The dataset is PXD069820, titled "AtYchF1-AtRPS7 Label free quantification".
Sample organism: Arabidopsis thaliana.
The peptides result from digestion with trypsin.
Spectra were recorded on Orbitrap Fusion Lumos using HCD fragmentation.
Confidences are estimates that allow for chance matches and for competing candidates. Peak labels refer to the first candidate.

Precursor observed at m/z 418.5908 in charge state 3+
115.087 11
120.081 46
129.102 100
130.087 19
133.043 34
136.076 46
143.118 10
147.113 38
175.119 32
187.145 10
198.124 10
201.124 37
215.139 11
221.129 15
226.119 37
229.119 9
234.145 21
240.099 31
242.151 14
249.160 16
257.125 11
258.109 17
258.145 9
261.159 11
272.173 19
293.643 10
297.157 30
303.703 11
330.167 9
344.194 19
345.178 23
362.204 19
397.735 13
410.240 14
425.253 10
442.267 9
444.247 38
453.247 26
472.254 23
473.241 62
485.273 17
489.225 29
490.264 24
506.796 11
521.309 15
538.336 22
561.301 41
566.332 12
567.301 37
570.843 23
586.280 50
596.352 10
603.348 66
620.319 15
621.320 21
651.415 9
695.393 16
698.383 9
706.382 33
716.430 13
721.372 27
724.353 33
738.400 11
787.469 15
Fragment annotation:
* 129.10 = y(1)-H2O
* 603.35 = y(5)
* 473.24 = y(4)-NH3
* 147.11 = y(1)
* 297.16 = int. PQA
* 490.26 = y(4)
* 472.25 = y(4)-H2O
* 570.84 = y(10)++
* 345.18 = y(3)-NH3
* 538.34 = b(5)
* 234.15 = y(2)
* 344.19 = y(3)-H2O
* 362.20 = y(3)
* 130.09 = y(1)-NH3
* 521.31 = b(5)-NH3
* 787.47 = y(7)
* 410.24 = int. PQAL
* 716.43 = y(6)
* 506.80 = y(9)++
* 261.16 = b(5)-NH3++
* 425.25 = int. KPQA
* 651.42 = b(6)
Hits:
1) IKPQALLQQSK	99%
Calculated monoisotopic mass: 1252.7503 Da | Share of listed intensity explained: 39% | Backbone bonds with an ion: 9 of 10 | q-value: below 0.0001